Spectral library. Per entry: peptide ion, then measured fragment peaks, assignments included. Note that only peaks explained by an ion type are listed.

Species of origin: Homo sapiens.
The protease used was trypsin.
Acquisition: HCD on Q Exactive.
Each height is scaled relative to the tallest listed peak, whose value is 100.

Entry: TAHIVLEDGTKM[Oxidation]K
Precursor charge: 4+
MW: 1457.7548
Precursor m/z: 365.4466
ProductMz    I            assignment
129.103      100          y_1-H2O
130.087      24           y_1-NH3
147.113      27           y_1
258.661      24           y_5-CH4SO^2
290.660      34           y_5^2
292.141      36           b_3-H2O
310.151      72           b_3
322.188      53           int(AHI)
348.174      24           y_6^2
403.691      33           y_7-H2O^2
405.226      24           b_4-H2O
421.256      37           int(AHIV)
423.235      40           b_4
429.565      24           y_11^3
437.238      19           y_8-CH4SO^2
453.244      29           y_12^3
469.237      45           y_8^2
522.305      21           b_5
580.313      27           y_5
631.343      23           y_6-CH4SO
695.340      41           y_6
824.382      30           y_7
$$$$
ID confidence: secure, 99%